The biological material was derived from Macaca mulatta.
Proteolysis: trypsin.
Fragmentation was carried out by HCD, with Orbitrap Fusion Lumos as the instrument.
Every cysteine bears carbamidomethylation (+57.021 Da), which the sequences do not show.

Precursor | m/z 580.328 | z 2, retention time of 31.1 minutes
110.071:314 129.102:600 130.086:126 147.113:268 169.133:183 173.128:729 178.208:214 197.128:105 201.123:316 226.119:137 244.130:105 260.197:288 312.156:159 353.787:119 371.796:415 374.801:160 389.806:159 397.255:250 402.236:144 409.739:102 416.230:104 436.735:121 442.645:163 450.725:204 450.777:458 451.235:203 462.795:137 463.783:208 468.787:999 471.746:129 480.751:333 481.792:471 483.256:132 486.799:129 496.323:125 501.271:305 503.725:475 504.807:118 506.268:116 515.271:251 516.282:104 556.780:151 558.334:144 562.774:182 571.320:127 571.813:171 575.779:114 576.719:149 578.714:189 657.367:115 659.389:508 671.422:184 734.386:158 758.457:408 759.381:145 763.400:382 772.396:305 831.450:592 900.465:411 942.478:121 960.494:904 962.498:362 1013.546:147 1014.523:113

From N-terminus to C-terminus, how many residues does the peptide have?
The peptide is 10 residues long.

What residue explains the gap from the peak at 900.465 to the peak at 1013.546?
The gap amounts to 113.081; the matching residue is leucine or isoleucine (L/I) at residue mass 113.084.

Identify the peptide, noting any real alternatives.
TGDKVYVHLK
Est. probability: 99%

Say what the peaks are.
immonium H at 110.071, y1-H2O+ at 129.102, y1-NH3+ at 130.086, y1+ at 147.113, y2+ at 260.197, y3+ at 397.255, b8++ at 450.725, b5-H2O+ at 483.256, y4+ at 496.323, b5+ at 501.271, p-H2O++ at 571.320, p-NH3++ at 571.813, y5+ at 659.389, y6+ at 758.457, b7+ at 763.400, b8+ at 900.465, b9+ at 1013.546

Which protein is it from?
Ceruloplasmin (CP, F7GFB4), residues 101 to 110; the same sequence is also encoded elsewhere (other genes: 1).

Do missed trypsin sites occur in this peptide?
1, located after K4.

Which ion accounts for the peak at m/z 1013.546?
mz=1013.546; ion=b9+; description=the first 9 residues (TGDKVYVHL), charge 1+

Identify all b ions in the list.
b5, b7, b8 and b9.